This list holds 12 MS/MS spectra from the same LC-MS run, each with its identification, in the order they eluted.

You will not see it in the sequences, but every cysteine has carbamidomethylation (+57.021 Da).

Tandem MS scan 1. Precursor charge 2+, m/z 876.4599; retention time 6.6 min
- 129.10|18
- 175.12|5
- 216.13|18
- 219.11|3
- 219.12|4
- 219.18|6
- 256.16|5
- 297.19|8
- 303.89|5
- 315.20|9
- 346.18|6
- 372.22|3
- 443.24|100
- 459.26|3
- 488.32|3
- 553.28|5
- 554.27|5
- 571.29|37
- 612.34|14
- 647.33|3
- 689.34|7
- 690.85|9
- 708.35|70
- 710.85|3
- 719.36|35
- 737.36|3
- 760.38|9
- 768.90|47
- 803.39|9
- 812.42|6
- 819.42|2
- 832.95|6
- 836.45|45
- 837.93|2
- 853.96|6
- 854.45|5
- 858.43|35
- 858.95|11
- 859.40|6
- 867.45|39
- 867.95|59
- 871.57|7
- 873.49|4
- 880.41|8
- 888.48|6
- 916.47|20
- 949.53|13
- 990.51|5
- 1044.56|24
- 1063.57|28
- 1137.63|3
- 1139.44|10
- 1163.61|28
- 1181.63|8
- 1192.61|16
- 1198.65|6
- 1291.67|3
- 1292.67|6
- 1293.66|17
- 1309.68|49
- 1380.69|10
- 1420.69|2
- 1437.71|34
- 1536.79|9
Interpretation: SKVGSTENIKHQPGGGR
ID confidence: secure, 99%
Precursor neutral mass: 1750.905 Da; Stretches of unproven order: none
Ions assigned: y1 at 175.12, b2 at 216.13, b3-H2O at 297.19, b3 at 315.20, y4 at 346.18, b4 at 372.22, y5 at 443.24, b5 at 459.26, y6-NH3 at 554.27, y6 at 571.29, y12 2+ at 647.33, b7 at 689.34, y13 2+ at 690.85, y7 at 708.35, y14-NH3 2+ at 710.85, y14 2+ at 719.36, y15-NH3 2+ at 760.38, y15 2+ at 768.90, b8 at 803.39, y8-NH3 at 819.42, y16 2+ at 832.95, y8 at 836.45, p-H2O 2+ at 867.45, p-NH3 2+ at 867.95, a9 at 888.48, b9 at 916.47, y9 at 949.53, b10 at 1044.56, y10 at 1063.57, b11-H2O at 1163.61, b11 at 1181.63, y11 at 1192.61, b12-H2O at 1291.67, b12-NH3 at 1292.67, y12 at 1293.66, b12 at 1309.68, y13 at 1380.69, y14-NH3 at 1420.69, y14 at 1437.71, y15 at 1536.79

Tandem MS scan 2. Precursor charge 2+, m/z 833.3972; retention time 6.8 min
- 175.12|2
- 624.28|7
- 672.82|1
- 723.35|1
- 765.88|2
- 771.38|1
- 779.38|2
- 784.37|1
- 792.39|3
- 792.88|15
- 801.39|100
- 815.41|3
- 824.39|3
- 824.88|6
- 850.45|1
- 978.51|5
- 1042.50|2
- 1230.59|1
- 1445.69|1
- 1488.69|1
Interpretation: RTHNDIIHNENM(ox)R
ID confidence: probable, 90%
Precursor neutral mass: 1664.780 Da; Stretches of unproven order: R1-D5, H8-E10
Ions assigned: y1 at 175.12, b5 at 624.28, b11 2+ at 672.82, p-CH4SO 2+ at 801.39, p-H2O 2+ at 824.39, p-NH3 2+ at 824.88, b7 at 850.45, y8-CH4SO at 978.51, y8 at 1042.50, b10 at 1230.59, y12-CH4SO at 1445.69

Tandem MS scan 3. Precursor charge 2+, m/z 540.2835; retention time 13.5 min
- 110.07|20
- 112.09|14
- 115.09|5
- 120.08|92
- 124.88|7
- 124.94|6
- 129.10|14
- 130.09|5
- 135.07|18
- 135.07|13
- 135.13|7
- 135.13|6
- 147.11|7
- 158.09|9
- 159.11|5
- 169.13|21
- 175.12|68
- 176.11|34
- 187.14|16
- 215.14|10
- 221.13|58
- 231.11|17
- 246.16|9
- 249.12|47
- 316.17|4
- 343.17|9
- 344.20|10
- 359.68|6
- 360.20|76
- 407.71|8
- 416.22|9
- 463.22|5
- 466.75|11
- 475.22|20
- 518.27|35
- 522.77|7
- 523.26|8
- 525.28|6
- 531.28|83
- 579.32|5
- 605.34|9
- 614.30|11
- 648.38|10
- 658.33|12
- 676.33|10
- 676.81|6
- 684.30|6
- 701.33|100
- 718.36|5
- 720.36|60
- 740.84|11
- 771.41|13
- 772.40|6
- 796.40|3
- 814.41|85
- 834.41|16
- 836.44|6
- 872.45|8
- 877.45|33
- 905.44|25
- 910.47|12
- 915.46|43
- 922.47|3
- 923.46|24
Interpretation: FTISRDNAR
ID confidence: secure, 99%
Precursor neutral mass: 1078.552 Da; Stretches of unproven order: none
Ions assigned: imm R-NH3 at 112.09, imm F at 120.08, y1-NH3 at 158.09, y1 at 175.12, internal TI-CO at 187.14, internal TI at 215.14, a2 at 221.13, b2-H2O at 231.11, y2 at 246.16, b2 at 249.12, y5 2+ at 316.17, y3-NH3 at 343.17, b3-H2O at 344.20, y6 2+ at 359.68, y3 at 360.20, y7-NH3 2+ at 407.71, y7 2+ at 416.22, y8 2+ at 466.75, y4 at 475.22, p-H2O 2+ at 531.28, b5 at 605.34, y5-NH3 at 614.30, y6-NH3 at 701.33, y6 at 718.36, b6 at 720.36, y7-NH3 at 814.41, b7 at 834.41, a8 at 877.45, b8 at 905.44, y8-NH3 at 915.46

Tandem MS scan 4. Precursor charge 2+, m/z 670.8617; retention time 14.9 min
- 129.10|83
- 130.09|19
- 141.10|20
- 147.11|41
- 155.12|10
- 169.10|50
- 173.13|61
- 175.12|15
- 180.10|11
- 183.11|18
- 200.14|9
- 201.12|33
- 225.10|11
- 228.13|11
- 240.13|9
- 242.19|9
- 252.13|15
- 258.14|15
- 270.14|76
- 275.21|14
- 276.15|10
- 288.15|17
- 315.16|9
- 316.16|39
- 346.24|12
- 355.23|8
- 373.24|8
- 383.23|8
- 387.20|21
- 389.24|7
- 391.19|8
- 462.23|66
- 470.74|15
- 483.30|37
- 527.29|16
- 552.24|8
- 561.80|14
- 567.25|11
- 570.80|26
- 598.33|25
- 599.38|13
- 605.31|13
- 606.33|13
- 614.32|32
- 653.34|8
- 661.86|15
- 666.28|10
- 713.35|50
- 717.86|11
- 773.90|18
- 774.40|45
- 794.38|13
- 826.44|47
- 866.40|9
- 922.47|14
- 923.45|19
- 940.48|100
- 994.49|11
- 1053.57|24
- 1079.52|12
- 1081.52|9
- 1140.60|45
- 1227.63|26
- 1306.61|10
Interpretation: LSSLNLDDHAKK
ID confidence: secure, 99%
Precursor neutral mass: 1339.709 Da; Stretches of unproven order: none
Ions assigned: y1-H2O at 129.10, y1-NH3 at 130.09, y1 at 147.11, a2 at 173.13, b2-H2O at 183.11, internal AK at 200.14, b2 at 201.12, internal LN at 228.13, b3-H2O at 270.14, y2 at 275.21, b3 at 288.15, internal SLN at 315.16, y3 at 346.24, b4-H2O at 383.23, y8-NH3 2+ at 462.23, y8 2+ at 470.74, y4 at 483.30, y9 2+ at 527.29, y10-H2O 2+ at 561.80, y10 2+ at 570.80, y5 at 598.33, y11-H2O 2+ at 605.31, y11 2+ at 614.32, p-H2O 2+ at 661.86, y6 at 713.35, y7 at 826.44, y8-H2O at 922.47, y8-NH3 at 923.45, y8 at 940.48, y9 at 1053.57, y10 at 1140.60, y11 at 1227.63

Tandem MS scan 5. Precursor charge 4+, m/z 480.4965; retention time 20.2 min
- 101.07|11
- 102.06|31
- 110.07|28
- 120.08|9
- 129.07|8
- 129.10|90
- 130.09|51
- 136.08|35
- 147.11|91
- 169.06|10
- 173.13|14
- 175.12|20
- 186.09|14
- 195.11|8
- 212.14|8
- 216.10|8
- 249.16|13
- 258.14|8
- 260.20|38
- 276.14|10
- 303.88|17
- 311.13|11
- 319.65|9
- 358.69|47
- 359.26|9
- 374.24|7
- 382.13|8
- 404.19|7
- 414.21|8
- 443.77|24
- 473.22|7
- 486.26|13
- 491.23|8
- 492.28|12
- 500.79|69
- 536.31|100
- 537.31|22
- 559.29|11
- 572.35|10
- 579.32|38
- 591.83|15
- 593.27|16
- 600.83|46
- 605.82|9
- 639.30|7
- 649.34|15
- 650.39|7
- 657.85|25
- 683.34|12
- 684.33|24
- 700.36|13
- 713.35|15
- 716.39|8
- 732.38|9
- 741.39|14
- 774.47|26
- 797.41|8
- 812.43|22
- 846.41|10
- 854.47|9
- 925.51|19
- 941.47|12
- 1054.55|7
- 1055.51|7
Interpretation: M(ox)KQSNNEANLREEVLK
ID confidence: secure, 99%
Precursor neutral mass: 1917.957 Da; Stretches of unproven order: M1-K2, L10-E13
Ions assigned: imm Q at 101.07, imm E at 102.06, y1-H2O at 129.10, y1-NH3 at 130.09, y1 at 147.11, internal AN at 186.09, b2-CH4SO at 212.14, internal QS at 216.10, y2 at 260.20, b2 at 276.14, y3 at 359.26, b3 at 404.19, y7 2+ at 443.77, b4-H2O at 473.22, b4 at 491.23, y8-NH3 2+ at 492.28, y8 2+ at 500.79, y9 2+ at 536.31, y10-H2O 2+ at 591.83, y10 2+ at 600.83, y11-NH3 2+ at 649.34, y11 2+ at 657.85

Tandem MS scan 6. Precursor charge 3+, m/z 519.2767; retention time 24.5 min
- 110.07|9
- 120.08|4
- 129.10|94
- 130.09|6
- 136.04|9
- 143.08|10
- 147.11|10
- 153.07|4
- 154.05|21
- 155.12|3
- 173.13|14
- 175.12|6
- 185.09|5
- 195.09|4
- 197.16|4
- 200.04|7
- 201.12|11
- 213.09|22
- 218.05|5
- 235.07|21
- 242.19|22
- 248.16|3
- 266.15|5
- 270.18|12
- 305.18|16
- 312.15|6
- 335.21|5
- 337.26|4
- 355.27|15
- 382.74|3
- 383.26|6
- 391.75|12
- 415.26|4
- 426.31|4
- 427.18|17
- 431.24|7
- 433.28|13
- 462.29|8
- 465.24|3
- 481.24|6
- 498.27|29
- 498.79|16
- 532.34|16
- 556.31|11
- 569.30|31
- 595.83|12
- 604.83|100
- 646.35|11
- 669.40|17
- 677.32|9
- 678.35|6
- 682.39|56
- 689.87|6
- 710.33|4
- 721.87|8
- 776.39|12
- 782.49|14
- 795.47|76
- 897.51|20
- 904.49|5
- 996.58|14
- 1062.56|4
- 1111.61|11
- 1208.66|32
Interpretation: ISM(ox)PDVDLHVKGTK
ID confidence: secure, 99%
Precursor neutral mass: 1554.808 Da; Stretches of unproven order: none
Ions assigned: imm H at 110.07, y1-H2O at 129.10, y1-NH3 at 130.09, y1 at 147.11, a2 at 173.13, internal PD-CO at 185.09, b2 at 201.12, internal PD at 213.09, internal SM(ox) at 235.07, y2 at 248.16, y3 at 305.18, internal PDV at 312.15, y6 2+ at 335.21, y7-H2O 2+ at 382.74, y7 2+ at 391.75, y4-H2O at 415.26, internal PDVD at 427.18, y4 at 433.28, internal VDLH at 465.24, y9 2+ at 498.79, y5 at 532.34, y10 2+ at 556.31, y11-H2O 2+ at 595.83, y11 2+ at 604.83, y12-CH4SO 2+ at 646.35, y6 at 669.40, internal PDVDLH at 677.32, y12 2+ at 678.35, y13-CH4SO 2+ at 689.87, b7-CH4SO at 710.33, y13 2+ at 721.87, y7 at 782.49, y8 at 897.51, y9 at 996.58, y10 at 1111.61, y11 at 1208.66
Probable second peptide in the scan: IKIIAPPER, 2+, precursor 518.83. Ions: y1 at 175.12, b2 at 242.19, b3 at 355.27, y4 at 498.27, y5 at 569.30, y6 at 682.39, y7 at 795.47

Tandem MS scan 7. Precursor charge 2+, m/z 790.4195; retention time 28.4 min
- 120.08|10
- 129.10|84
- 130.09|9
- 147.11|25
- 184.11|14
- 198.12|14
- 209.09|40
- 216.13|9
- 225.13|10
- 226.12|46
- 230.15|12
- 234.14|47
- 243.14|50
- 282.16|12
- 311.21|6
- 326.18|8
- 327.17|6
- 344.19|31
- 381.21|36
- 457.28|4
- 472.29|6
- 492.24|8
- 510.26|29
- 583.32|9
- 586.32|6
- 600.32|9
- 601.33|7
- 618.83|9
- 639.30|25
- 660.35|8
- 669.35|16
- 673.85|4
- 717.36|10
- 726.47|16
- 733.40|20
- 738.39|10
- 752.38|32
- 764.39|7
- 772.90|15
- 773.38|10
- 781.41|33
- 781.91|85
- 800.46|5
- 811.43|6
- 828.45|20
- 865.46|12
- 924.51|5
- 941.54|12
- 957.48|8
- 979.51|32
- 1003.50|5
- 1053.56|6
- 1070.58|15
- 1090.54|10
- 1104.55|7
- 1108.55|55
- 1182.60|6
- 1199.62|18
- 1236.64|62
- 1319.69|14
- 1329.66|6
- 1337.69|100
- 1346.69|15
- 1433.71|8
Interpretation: NKTKENILEEFSK
ID confidence: secure, 99%
Precursor neutral mass: 1578.824 Da; Stretches of unproven order: none
Ions assigned: imm F at 120.08, y1-H2O at 129.10, y1-NH3 at 130.09, y1 at 147.11, y2-H2O at 216.13, b2-H2O at 225.13, b2-NH3 at 226.12, internal KT at 230.15, y2 at 234.14, b2 at 243.14, b3-H2O at 326.18, b3-NH3 at 327.17, b3 at 344.19, y3 at 381.21, b4 at 472.29, y4-H2O at 492.24, y4 at 510.26, b5-H2O at 583.32, b10 2+ at 600.32, b5 at 601.33, y10 2+ at 618.83, y5 at 639.30, y11-H2O 2+ at 660.35, y11 2+ at 669.35, b11 2+ at 673.85, b12 2+ at 717.36, y12 2+ at 733.40, y6 at 752.38, p-H2O 2+ at 781.41, p-NH3 2+ at 781.91, a7 at 800.46, b7-NH3 at 811.43, b7 at 828.45, y7 at 865.46, b8-NH3 at 924.51, b8 at 941.54, y8 at 979.51, b9-NH3 at 1053.56, b9 at 1070.58, y9-H2O at 1090.54, y9 at 1108.55, b10-NH3 at 1182.60, b10 at 1199.62, y10 at 1236.64, y11-H2O at 1319.69, b11-NH3 at 1329.66, y11 at 1337.69, b11 at 1346.69, b12 at 1433.71

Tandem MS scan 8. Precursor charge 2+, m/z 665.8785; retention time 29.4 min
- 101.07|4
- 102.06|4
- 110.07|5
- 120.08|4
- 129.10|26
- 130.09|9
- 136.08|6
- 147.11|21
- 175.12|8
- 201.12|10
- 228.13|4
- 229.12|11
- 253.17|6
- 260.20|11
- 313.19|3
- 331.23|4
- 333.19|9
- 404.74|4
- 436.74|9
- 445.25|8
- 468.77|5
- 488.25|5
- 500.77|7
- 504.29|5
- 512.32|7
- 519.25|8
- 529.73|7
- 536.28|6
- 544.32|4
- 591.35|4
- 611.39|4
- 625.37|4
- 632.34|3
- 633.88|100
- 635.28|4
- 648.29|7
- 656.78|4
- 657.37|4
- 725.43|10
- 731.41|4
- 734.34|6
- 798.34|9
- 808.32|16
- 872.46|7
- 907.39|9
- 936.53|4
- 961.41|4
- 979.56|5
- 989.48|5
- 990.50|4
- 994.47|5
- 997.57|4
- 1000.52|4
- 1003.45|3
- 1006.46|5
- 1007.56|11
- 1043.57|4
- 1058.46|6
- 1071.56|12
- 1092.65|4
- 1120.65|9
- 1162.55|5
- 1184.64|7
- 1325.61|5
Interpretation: LRLEVNM(ox)QALK
ID confidence: secure, 99%
Precursor neutral mass: 1329.742 Da; Stretches of unproven order: L1-E4
Ions assigned: imm Q at 101.07, imm E at 102.06, y1-H2O at 129.10, y1-NH3 at 130.09, y1 at 147.11, b2-NH3 at 253.17, y2 at 260.20, internal QAL at 313.19, y3 at 331.23, b7 2+ at 436.74, b8 2+ at 500.77, b4 at 512.32, b9 2+ at 536.28, b5 at 611.39, p-CH4SO 2+ at 633.88, p-NH3 2+ at 657.37, b6 at 725.43, b7 at 872.46, b8-CH4SO at 936.53, y9-CH4SO at 997.57, b8 at 1000.52, b9-CH4SO at 1007.56, a9 at 1043.57, b9 at 1071.56, b10-CH4SO at 1120.65, b10 at 1184.64
Probable second peptide in the scan: VEEPSKYGVVVCEADTGR, 3+, precursor 665.65. Ions: y1 at 175.12, b2 at 229.12, y3 at 333.19, y5 at 519.25, y6 at 648.29, y7 at 808.32, y8 at 907.39, y9 at 1006.46, y11 at 1162.55, y12 at 1325.61

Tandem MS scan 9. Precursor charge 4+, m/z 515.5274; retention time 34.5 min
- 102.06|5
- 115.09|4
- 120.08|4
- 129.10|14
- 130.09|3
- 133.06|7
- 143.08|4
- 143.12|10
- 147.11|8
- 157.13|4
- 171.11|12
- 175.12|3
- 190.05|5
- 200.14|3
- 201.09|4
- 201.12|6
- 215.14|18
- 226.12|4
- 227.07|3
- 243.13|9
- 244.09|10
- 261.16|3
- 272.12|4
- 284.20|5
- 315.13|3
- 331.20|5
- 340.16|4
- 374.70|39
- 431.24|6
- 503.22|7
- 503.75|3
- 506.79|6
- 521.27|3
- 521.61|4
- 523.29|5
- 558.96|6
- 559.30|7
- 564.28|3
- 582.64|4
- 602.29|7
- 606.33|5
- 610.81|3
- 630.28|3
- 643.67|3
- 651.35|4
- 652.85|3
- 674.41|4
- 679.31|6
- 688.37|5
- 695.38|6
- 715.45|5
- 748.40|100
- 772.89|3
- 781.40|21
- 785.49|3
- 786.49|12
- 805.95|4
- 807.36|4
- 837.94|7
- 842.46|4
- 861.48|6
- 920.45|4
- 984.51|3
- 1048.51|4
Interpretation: LEAALGEAKKQLQDEM(ox)LR
ID confidence: secure, 99%
Precursor neutral mass: 2058.080 Da; Stretches of unproven order: L1-E2, G6-E7, E15-L17
Ions assigned: imm E at 102.06, internal AA-CO at 115.09, internal AA at 143.08, internal LG-CO at 143.12, internal LG at 171.11, y1 at 175.12, internal AK at 200.14, internal EA at 201.09, a2 at 215.14, b2 at 243.13, internal QD at 244.09, internal EAA at 272.12, y13 3+ at 521.27, y13 3+ isotope at 521.61, y14 3+ at 558.96, y14 3+ isotope at 559.30, y4 at 564.28, y15 3+ at 582.64, y16 3+ at 606.33, y10 2+ at 652.85, y5 at 679.31, y11 2+ at 688.37, y13-NH3 2+ at 772.89, y13 2+ at 781.40, y14-CH4SO 2+ at 805.95, y6 at 807.36, y14 2+ at 837.94, y7 at 920.45, y8-CH4SO at 984.51, y8 at 1048.51

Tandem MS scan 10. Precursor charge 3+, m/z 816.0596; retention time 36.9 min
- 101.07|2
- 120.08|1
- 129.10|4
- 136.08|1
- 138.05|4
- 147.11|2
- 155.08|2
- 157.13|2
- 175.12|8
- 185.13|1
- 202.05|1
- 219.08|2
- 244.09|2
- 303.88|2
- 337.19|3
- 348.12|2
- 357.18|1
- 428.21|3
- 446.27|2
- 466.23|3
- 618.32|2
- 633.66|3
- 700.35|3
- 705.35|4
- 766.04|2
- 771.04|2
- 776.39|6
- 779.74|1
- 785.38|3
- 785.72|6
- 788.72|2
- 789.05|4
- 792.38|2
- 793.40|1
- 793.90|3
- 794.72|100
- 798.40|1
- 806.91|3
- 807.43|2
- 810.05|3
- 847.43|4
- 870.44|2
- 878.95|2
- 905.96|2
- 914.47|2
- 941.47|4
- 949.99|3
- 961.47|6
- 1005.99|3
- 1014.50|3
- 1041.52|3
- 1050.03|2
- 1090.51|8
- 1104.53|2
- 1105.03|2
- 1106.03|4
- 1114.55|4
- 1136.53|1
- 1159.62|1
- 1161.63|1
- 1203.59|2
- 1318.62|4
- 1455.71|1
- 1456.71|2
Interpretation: AM(ox)EAEAAGLREQLEEEAAARER
ID confidence: probable, 90%
Precursor neutral mass: 2445.157 Da; Stretches of unproven order: G8-L9, R10-E14, A17-E21
Ions assigned: imm Q at 101.07, b2-CH4SO at 155.08, y1 at 175.12, b2 at 219.08, y6 2+ at 337.19, b3 at 348.12, y8 2+ at 466.23, y19 3+ at 700.35, y7-NH3 at 785.38, y21 3+ at 792.38, y13 2+ at 793.90, p-CH4SO 3+ at 794.72, p-H2O 3+ at 810.05, y15-NH3 2+ at 870.44, y15 2+ at 878.95, y16-NH3 2+ at 905.96, y16 2+ at 914.47, y17-NH3 2+ at 941.47, y17 2+ at 949.99, y18-NH3 2+ at 1005.99, y18 2+ at 1014.50, y19-NH3 2+ at 1041.52, y19 2+ at 1050.03, y20-NH3 2+ at 1106.03, y20 2+ at 1114.55, b21 2+ at 1136.53

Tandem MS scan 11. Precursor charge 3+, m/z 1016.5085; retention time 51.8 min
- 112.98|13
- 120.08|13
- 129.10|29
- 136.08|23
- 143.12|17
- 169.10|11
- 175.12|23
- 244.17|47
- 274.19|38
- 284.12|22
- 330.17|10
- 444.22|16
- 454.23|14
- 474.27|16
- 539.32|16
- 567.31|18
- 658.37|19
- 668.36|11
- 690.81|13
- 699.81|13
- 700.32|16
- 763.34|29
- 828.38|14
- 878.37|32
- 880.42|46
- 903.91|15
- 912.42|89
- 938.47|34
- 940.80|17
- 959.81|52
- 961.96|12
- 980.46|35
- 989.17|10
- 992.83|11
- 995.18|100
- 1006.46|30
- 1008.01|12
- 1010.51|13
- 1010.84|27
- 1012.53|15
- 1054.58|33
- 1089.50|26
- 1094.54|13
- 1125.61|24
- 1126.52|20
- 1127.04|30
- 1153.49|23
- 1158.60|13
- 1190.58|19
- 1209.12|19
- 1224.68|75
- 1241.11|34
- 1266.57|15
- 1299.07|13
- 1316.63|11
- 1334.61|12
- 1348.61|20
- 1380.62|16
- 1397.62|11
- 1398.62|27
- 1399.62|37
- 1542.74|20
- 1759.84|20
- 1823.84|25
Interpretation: AVGPEITKTDLVPAFQNLM(ox)KDCEAEVR
ID confidence: secure, 99%
Precursor neutral mass: 3046.504 Da; Stretches of unproven order: P4-E5, T9-D10, P13-A14, F15-Q16, C22-E23, A24-E25
Ions assigned: imm F at 120.08, a2 at 143.12, internal PA at 169.10, y1 at 175.12, y2 at 274.19, internal GPE at 284.12, internal TDL at 330.17, internal PAFQ at 444.22, b5 at 454.23, y4 at 474.27, a6 at 539.32, b6 at 567.31, b7 at 668.36, y11 2+ at 690.81, y6 at 763.34, y13 2+ at 828.38, y7 at 878.37, y15-CH4SO 2+ at 880.42, y15-NH3 2+ at 903.91, y15 2+ at 912.42, y24 3+ at 940.80, y25 3+ at 959.81, y16 2+ at 961.96, y26 3+ at 992.83, p-CH4SO 3+ at 995.18, y8 at 1006.46, p-H2O 3+ at 1010.51, p-NH3 3+ at 1010.84, b10 at 1012.53, y9-CH4SO at 1089.50, y19-CH4SO 2+ at 1094.54, b11 at 1125.61, y19 2+ at 1126.52, y9 at 1153.49, y20 2+ at 1190.58, b12 at 1224.68, y21 2+ at 1241.11, y10 at 1266.57, y11-CH4SO at 1316.63, y11 at 1380.62, y15-CH4SO at 1759.84, y15 at 1823.84

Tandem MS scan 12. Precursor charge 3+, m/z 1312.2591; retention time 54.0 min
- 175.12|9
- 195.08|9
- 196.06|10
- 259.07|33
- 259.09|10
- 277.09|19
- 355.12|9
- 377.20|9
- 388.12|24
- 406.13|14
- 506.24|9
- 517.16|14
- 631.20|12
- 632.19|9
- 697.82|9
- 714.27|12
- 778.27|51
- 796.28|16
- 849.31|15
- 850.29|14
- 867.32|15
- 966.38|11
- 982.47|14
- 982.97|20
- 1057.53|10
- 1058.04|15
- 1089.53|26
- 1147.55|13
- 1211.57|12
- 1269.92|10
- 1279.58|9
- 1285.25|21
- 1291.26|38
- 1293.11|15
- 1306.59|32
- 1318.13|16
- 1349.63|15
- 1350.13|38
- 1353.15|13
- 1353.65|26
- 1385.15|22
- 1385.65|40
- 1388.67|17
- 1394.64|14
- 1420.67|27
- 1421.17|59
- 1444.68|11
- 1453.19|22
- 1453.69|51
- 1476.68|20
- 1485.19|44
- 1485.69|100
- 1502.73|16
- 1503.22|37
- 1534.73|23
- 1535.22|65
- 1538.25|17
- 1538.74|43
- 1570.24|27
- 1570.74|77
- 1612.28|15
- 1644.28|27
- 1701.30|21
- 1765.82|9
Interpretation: EM(ox)EENFAVEAANYQDTIGRLQDEIQNM(ox)KEEMAR
ID confidence: probable, 90%
Precursor neutral mass: 3933.755 Da; Stretches of unproven order: E1-M2, E4-F6, N12-D15, T16-I17, G18-D22, E23-E29, M31-A32
Ions assigned: y1 at 175.12, b2-H2O at 259.07, b2 at 277.09, y3 at 377.20, b3-H2O at 388.12, b3 at 406.13, y4 at 506.24, b4-H2O at 517.16, b5-H2O at 631.20, b5-NH3 at 632.19, y11 2+ at 697.82, b6-H2O at 778.27, b6 at 796.28, b7-H2O at 849.31, b7-NH3 at 850.29, b7 at 867.32, b8 at 966.38, y16 2+ at 982.47, y16 2+ isotope at 982.97, y18-CH4SO 2+ at 1057.53, y18-CH4SO 2+ isotope at 1058.04, y18 2+ at 1089.53, p-NH3 3+ at 1306.59, y22 2+ at 1349.63, y22 2+ isotope at 1350.13, y23-CH4SO 2+ at 1353.15, y23-CH4SO 2+ isotope at 1353.65, y23 2+ at 1385.15, y23 2+ isotope at 1385.65, y24-CH4SO 2+ at 1388.67, y11 at 1394.64, y24 2+ at 1420.67, y24 2+ isotope at 1421.17, y25-CH4SO 2+ at 1453.19, y25-CH4SO 2+ isotope at 1453.69, y25-NH3 2+ at 1476.68, y25 2+ at 1485.19, y25 2+ isotope at 1485.69, y26-CH4SO 2+ at 1502.73, y26-CH4SO 2+ isotope at 1503.22, y26 2+ at 1534.73, y26 2+ isotope at 1535.22, y27-CH4SO 2+ at 1538.25, y27-CH4SO 2+ isotope at 1538.74, y27 2+ at 1570.24, y27 2+ isotope at 1570.74

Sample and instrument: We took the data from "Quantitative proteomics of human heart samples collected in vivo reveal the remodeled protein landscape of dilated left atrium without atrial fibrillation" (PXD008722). Sample species: Homo sapiens. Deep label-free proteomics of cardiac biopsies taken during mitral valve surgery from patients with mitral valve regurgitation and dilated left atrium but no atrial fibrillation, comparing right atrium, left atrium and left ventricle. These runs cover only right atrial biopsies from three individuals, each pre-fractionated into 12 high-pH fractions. Experimental condition: material: right atrium biopsy; clinical group: mitral valve regurgitation; fraction: 9. Enzymatic digestion was performed using trypsin. Mass spectrometer: Q Exactive. Fragmentation method: HCD.